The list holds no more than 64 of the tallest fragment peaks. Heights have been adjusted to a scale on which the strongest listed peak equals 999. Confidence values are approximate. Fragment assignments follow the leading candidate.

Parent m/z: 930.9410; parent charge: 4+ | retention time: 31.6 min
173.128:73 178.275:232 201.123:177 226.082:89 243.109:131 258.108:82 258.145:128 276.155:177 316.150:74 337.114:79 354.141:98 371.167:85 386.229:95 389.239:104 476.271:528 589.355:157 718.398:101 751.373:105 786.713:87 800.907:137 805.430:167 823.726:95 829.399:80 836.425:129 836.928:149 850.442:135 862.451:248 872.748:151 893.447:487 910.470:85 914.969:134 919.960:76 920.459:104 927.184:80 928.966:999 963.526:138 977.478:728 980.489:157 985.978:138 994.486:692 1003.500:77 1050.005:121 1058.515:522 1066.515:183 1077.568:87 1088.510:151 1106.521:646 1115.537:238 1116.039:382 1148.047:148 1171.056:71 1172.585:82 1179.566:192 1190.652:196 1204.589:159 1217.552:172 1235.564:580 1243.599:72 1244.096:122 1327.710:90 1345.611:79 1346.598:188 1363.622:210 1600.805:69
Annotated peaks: y2 at 276.155, y3 at 389.239, y4 at 476.271, y5 at 589.355, y6 at 718.398, y7 at 805.430, y8 at 862.451, y9 at 977.478, y10 at 1106.521, y11 at 1235.564, y12 at 1363.622, b3 at 316.150, b7 at 751.373, b8 at 850.442, b9 at 963.526, b10 at 1077.568, b11 at 1190.652, b12 at 1327.710, b15 at 1600.805, b15++ at 800.907, b16++ at 836.425, b17++ at 893.447, b18++ at 928.966, b19++ at 994.486, b20++ at 1058.515, b21++ at 1115.537, b22++ at 1179.566, b22+++ at 786.713, b23++ at 1243.599, b23+++ at 829.399, y2-H2O at 258.145, y10-H2O at 1088.510, y11-H2O at 1217.552, y12-H2O at 1345.611, y12-NH3 at 1346.598, b18-H2O++ at 919.960, b18-NH3++ at 920.459, b19-NH3++ at 985.978, b20-NH3++ at 1050.005, b22-NH3++ at 1171.056, a2 at 201.123, internal-QN at 243.109, internal-QE at 258.108, internal-QNQ at 371.167, b16++ isotope at 836.928, b21++ isotope at 1116.039, b23++ isotope at 1244.096
Peptide candidates:
1) DISIANHVINIHTGN[Deamidated]ANAMQNQQEEN[Deamidated]GSEISIEK: fairly high
Molecular formula: C153H246N46O60S | Monoisotopic mass: 3719.7333 Da | Matched intensity: 84% | Bonds covered: 25 of 33

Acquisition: The sample material stems from Saccharomyces cerevisiae. Recorded for this sample: run type: fraction series; material: purified MCM2-7 double hexamer-Sld3/Sld7 protein complex; treatment: BS3 crosslinking; dose: 5 mM BS3; extract: tryptic peptides, size exclusion enriched crosslinked peptides; fraction: SEC fraction 6. Peptides were generated by digestion with trypsin. The spectra were recorded on Orbitrap Fusion Lumos.